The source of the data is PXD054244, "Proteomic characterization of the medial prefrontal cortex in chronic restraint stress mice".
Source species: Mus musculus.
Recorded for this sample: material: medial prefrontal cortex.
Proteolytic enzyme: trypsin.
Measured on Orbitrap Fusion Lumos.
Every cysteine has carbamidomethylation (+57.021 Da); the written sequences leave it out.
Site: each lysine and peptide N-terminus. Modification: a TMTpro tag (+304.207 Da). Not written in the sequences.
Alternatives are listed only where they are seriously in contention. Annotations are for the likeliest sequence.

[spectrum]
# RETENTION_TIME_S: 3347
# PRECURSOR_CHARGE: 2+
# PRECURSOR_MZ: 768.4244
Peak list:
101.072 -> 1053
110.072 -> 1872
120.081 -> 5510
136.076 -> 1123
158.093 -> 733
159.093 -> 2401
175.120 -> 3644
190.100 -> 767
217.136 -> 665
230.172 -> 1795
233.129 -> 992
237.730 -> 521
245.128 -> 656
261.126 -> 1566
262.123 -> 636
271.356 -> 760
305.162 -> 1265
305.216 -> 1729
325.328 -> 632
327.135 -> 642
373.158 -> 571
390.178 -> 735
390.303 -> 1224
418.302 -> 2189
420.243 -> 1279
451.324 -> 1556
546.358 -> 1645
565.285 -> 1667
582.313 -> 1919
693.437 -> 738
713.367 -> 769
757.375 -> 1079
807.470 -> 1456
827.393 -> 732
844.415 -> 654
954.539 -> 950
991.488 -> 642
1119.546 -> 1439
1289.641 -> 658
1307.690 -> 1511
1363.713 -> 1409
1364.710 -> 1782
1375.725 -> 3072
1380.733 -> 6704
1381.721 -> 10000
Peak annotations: 101.072 imm(Q) | 120.081 imm(F) | 136.076 imm(Y) | 158.093 y1-NH3 | 175.120 y1 | 305.162 y2-NH3 | 305.216 tag ion | 390.178 int. QFN | 390.303 a1 | 418.302 b1 | 546.358 b2 | 565.285 y4-NH3 | 582.313 y4 | 693.437 b3 | 807.470 b4 | 954.539 b5
Possible sequences: {"IQFNFPYFR": 0.99}
Modified residues: only the fixed ones
Formula: C70[13C]7H107N15[15N]2O16
Theoretical neutral mass: 1534.8257 Da
Mass error: +5.5 ppm
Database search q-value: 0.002
Order not fixed by the main ion series: P6-F8